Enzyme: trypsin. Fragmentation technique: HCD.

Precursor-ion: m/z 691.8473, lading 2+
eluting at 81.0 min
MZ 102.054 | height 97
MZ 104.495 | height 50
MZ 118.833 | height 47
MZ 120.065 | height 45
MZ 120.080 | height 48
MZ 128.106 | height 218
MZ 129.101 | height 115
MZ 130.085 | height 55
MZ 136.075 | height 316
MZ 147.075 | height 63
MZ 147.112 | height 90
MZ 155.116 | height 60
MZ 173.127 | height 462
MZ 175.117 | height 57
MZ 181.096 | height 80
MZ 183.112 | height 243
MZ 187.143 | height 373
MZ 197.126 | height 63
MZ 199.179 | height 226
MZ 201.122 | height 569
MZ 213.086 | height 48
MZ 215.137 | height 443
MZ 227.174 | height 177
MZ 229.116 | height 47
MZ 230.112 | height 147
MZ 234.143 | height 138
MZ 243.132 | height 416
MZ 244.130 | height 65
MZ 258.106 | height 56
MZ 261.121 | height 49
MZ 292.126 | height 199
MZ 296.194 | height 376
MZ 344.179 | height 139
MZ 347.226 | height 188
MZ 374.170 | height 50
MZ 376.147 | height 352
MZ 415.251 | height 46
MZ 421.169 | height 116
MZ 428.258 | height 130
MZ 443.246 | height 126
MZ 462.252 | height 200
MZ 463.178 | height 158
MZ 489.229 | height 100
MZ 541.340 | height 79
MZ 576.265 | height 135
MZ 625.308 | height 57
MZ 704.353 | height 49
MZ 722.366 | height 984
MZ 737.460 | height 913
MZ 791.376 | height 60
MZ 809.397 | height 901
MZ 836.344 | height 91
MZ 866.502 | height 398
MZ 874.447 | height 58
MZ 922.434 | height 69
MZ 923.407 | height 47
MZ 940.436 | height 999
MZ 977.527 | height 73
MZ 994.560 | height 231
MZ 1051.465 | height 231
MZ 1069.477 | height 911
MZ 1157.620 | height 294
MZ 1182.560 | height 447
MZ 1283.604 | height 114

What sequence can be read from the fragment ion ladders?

Precursor at m/z 691.8473 and 2+, hence neutral mass 1381.680 Da.

y ions in order from the C-terminus, measured from water plus a proton (19.018):
y1 147.112: +128.094 = K
y2 234.143: +87.031 = S
y3 347.226: +113.083 = L/I
y4 462.252: +115.026 = D
y5 625.308: +163.056 = Y
y6 722.366: +97.058 = P
y7 809.397: +87.031 = S
y8 940.436: +131.039 = M
y9 1069.477: +129.041 = E
y10 1182.560: +113.083 = L/I
y11 1283.604: +101.044 = T
MH+ - last y ion: 99.08 = V

From a start of one proton (1.007), the b ions read from the N-terminal end:
b2 201.122: +200.115 = maybe L/I + S, or T + V; order not shown
b4 443.246: +242.124 = maybe E + L/I, or K + N; order not shown

Peptide match VTIEMSPYDLSK; calc. mass 1381.680 Da. Caveat: nothing in these steps tells L from I.

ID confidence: secure, 99%
Matched peaks: 102.054: imm. E; 129.101: y1-H2O+; 130.085: y1-NH3+; 136.075: imm. Y; 147.112: y1+; 173.127: a2+; 183.112: b2-H2O+; 187.143: TI-CO internal; 197.126: TI-H2O internal; 201.122: b2+; 215.137: TI internal; 229.116: DL internal; 234.143: y2+; 243.132: IE internal; 261.121: PY internal; 296.194: b3-H2O+; 344.179: TIE internal; 347.226: y3+; 374.170: IEM internal; 376.147: PYD internal; 415.251: a4+; 443.246: b4+; 462.252: y4+; 463.178: SPYD internal; 489.229: PYDL internal; 576.265: PYDLS internal; 625.308: y5+; 704.353: y6-H2O+; 722.366: y6+; 809.397: y7+; 922.434: y8-H2O+; 923.407: y8-NH3+; 940.436: y8+; 1051.465: y9-H2O+; 1069.477: y9+; 1182.560: y10+; 1283.604: y11+